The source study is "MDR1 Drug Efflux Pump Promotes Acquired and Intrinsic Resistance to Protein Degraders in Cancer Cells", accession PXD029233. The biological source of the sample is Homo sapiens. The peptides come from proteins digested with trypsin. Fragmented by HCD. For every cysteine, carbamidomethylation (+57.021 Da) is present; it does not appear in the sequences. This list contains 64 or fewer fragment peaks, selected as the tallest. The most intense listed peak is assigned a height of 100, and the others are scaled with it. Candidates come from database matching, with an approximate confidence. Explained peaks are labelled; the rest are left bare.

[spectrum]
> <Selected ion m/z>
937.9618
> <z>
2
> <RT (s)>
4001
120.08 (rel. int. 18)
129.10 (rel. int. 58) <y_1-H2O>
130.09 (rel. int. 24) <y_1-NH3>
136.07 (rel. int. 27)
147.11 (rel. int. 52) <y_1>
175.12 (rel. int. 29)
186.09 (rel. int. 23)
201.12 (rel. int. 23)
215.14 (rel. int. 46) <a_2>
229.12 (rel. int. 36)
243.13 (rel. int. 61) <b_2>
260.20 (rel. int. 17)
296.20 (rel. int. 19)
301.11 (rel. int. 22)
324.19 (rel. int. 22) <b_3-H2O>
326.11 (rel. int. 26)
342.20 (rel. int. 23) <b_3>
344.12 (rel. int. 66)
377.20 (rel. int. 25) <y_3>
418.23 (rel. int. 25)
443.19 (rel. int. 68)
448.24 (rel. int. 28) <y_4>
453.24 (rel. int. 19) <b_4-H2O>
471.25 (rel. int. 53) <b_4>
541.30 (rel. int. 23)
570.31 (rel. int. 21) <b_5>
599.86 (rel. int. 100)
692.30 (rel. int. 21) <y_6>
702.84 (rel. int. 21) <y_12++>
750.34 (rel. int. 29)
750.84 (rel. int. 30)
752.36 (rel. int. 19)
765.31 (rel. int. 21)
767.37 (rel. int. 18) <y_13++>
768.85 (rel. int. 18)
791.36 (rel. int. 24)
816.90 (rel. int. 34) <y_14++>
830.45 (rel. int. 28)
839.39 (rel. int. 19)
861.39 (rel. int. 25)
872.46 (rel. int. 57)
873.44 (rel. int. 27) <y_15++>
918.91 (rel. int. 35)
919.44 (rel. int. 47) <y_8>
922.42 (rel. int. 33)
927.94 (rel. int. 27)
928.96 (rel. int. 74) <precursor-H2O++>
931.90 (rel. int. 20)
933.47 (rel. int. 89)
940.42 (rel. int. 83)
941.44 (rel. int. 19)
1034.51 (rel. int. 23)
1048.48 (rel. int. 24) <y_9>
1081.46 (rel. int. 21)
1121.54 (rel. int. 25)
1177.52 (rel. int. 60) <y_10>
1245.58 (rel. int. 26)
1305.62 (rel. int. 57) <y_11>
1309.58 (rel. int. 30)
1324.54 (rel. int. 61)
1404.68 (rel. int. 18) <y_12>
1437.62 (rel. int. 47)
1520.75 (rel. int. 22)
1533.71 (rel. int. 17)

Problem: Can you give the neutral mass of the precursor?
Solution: 1873.909 Da, found by subtracting 1.00728 from the m/z and multiplying the difference by 2.

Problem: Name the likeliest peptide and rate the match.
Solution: EIVEVKEENIEDATEK (0.99)

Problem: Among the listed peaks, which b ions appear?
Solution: b2, b3, b4 and b5.

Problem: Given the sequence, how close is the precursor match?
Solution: The calculated m/z equals 937.9651; accordingly, the error equals -3.5 ppm.